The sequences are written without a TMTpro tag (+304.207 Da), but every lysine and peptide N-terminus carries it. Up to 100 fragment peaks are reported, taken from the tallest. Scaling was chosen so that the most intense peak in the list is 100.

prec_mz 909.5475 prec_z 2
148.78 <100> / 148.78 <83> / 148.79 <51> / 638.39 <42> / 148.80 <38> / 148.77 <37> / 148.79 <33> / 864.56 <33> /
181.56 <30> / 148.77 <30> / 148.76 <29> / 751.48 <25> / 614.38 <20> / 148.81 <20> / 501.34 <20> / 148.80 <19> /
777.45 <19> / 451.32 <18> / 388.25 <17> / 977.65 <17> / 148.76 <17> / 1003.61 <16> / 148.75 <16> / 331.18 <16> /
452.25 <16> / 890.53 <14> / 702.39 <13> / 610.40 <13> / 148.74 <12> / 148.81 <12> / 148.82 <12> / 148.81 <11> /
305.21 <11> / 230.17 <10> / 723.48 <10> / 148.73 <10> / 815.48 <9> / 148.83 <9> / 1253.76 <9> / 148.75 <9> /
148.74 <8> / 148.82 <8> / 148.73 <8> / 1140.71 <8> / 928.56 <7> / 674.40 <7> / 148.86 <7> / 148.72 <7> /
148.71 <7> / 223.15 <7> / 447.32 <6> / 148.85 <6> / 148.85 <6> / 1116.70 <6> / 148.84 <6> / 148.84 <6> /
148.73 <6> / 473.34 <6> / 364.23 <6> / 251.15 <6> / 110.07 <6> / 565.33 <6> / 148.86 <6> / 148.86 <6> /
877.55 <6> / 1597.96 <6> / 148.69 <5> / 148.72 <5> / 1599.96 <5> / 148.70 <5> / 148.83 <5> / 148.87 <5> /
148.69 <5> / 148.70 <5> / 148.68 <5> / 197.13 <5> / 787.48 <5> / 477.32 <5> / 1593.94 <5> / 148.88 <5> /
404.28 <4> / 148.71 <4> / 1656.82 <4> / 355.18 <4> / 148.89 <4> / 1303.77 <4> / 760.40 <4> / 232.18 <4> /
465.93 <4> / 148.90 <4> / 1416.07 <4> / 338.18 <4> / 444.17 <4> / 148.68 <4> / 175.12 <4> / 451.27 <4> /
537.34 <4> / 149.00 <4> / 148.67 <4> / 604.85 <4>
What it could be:
1. M[+15.9949]IHILLYYK, fairly confident
Mods: oxidation on M1; Monoisotopic mass: 1817.0770 Da; Precursor mass error: +1.9 ppm; Intensity explained: 27%; Bond coverage: 8 of 8; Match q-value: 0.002; Order not shown by the fragments: none
Fragment assignments:
mz,ion
110.07,imm H
305.21,cleaved tag
451.32,y1
452.25,b1
501.34,b2-CH4SO
537.34,a2
565.33,b2
614.38,y2
638.39,b3-CH4SO
674.40,a3
702.39,b3
751.48,b4-CH4SO
777.45,y3
787.48,a4
815.48,b4
864.56,b5-CH4SO
877.55,prec-CH4SO(2+)
890.53,y4
928.56,b5
977.65,b6-CH4SO
1003.61,y5
1116.70,y6
1140.71,b7-CH4SO
1253.76,y7
1303.77,b8-CH4SO

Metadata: Sample source (organism): Homo sapiens. Conditions of this sample: strain: HEK293T; material: cell lysate; extract: DBIA-labelled cysteine peptides, streptavidin enrichment. The proteins underwent trypsin digestion. Recorded with HCD fragmentation (instrument: Orbitrap Eclipse).